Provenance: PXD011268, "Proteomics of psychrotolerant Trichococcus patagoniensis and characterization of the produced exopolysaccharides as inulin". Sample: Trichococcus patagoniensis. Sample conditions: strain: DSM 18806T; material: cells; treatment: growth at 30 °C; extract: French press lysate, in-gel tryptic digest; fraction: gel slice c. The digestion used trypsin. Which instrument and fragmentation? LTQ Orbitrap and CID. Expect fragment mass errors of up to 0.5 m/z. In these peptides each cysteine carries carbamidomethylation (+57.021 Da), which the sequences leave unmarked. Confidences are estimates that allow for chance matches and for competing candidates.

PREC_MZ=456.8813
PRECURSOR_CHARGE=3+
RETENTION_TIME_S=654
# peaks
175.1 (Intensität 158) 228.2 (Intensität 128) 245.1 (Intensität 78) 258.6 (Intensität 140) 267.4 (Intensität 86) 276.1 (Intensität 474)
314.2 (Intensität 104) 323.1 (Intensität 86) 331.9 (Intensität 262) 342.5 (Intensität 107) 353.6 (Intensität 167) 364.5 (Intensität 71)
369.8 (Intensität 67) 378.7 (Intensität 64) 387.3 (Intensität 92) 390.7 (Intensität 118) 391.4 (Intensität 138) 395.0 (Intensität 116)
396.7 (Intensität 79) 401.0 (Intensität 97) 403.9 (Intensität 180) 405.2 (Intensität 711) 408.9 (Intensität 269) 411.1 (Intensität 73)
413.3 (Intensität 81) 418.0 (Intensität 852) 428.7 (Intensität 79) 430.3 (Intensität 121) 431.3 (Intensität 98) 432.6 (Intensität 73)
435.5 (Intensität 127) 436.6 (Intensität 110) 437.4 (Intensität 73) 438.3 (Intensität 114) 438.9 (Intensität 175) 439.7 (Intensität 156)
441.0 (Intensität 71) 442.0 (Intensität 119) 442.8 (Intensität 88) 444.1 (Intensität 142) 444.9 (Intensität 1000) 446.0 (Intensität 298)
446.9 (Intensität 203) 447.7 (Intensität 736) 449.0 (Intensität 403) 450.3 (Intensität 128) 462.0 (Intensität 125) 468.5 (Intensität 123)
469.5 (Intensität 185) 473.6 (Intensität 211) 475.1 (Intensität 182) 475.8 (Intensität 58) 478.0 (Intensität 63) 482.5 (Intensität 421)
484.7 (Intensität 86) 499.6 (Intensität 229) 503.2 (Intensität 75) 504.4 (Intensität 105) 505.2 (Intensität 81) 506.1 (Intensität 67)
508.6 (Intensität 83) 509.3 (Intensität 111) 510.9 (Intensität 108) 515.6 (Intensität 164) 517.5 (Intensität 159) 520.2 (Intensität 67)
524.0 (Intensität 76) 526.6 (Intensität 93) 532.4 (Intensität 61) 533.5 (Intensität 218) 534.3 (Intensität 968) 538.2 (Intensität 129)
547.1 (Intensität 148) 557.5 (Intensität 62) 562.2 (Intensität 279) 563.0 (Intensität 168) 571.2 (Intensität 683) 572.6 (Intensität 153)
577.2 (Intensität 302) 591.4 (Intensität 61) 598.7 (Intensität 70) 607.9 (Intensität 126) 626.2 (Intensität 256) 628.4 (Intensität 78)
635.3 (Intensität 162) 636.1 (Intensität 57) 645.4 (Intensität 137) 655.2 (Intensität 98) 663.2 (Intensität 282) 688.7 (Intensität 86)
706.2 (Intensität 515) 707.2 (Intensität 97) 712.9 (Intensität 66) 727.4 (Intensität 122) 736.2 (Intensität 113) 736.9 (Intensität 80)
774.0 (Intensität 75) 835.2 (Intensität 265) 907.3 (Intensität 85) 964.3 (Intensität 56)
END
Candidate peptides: {"VKYADEEEETR": "confident"}
Formula: C57H89N15O24
Calculated monoisotopic mass: 1367.6205 Da
Explained intensity: 35%
From protein: NAD kinase (nadK, A0A2T5IR05)
Protein positions: 107-117
Organism: Trichococcus patagoniensis
Neutral mass: 1367.622 Da
Stretches of unproven order: Y3-A4
Fragment assignments: y1 175.1, y2 276.1, y3 405.2, y4 534.3, y5 663.2, y6 2+ 396.7, y7 907.3, y9 2+ 571.2, y10 2+ 635.3, b2 228.2, b5 577.2, b6 706.2, b6 2+ 353.6, b7 2+ 418.0, b8 964.3, b8 2+ 482.5, b9 2+ 547.1, b6 iso1 707.2